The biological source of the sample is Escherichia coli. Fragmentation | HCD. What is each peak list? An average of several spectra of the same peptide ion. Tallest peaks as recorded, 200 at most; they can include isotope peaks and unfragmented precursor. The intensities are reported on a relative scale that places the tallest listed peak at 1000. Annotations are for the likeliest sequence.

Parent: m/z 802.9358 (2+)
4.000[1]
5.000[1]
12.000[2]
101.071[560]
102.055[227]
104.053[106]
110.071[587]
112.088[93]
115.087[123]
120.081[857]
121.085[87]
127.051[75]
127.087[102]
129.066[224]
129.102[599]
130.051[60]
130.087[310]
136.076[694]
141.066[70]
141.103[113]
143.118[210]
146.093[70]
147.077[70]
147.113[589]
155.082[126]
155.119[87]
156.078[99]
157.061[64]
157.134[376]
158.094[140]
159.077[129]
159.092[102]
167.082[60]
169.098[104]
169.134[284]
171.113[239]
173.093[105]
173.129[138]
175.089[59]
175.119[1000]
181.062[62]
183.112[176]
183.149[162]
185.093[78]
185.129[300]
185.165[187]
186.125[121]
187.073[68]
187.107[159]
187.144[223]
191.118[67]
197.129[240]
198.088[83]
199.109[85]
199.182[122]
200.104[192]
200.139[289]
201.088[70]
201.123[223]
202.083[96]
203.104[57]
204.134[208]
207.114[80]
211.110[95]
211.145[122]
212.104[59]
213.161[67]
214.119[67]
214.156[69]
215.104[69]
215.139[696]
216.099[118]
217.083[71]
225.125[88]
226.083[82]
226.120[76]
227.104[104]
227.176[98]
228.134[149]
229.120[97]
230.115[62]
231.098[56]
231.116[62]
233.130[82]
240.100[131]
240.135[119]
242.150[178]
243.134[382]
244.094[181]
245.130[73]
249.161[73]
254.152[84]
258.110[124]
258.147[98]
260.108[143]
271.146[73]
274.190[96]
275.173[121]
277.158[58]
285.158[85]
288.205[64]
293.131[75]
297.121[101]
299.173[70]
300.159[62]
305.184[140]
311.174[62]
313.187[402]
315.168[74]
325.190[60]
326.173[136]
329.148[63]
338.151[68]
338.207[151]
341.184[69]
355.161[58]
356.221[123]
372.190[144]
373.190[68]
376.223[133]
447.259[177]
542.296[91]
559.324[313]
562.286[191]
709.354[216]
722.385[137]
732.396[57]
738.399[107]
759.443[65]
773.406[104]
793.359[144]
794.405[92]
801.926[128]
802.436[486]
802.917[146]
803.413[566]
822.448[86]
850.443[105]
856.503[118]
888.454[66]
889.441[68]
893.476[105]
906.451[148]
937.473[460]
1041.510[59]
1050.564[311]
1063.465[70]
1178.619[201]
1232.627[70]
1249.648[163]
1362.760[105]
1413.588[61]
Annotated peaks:
- imm. Q, 101.071
- imm. F, 120.081
- imm. F M+1, 121.085
- y1-H2O, 129.102
- y1-NH3, 130.087
- y1, 147.113
- a2, 157.134
- b2, 185.129
- y2-H2O, 186.125
- y2-NH3, 187.107
- y2, 204.134
- int ATG-H2O, 212.104
- int ATG, 230.115
- int N(+0.98)AA, 258.110
- int NVA, 285.158
- y3, 305.184
- b3, 313.187
- int QVS, 315.168
- int SNVA, 372.190
- int SNVA M+1, 373.190
- y4, 376.223
- y5, 447.259
- y6, 562.286
- y7, 709.354
- y8, 822.448
- y9, 893.476
Suggested sequence: AIQVSNVAIFN(+0.98)AATGK (high)
PTMs: deamidation on N11
Molecular formula: C71H117N19O23
Monoisotopic mass: 1603.8570 Da
Bonds covered: 11 of 15
Order not fixed by the main ion series: A1-I2, V4-V7
Probably mixed in: EILAQLSQYPVSTR/2 at m/z 802.94, with y1 175.119, b2 243.134, b3 356.221, y5 559.324, y6 722.385, y7 850.443, y8 937.473, y9 1050.564, y10 1178.619, y11 1249.648, y12 1362.760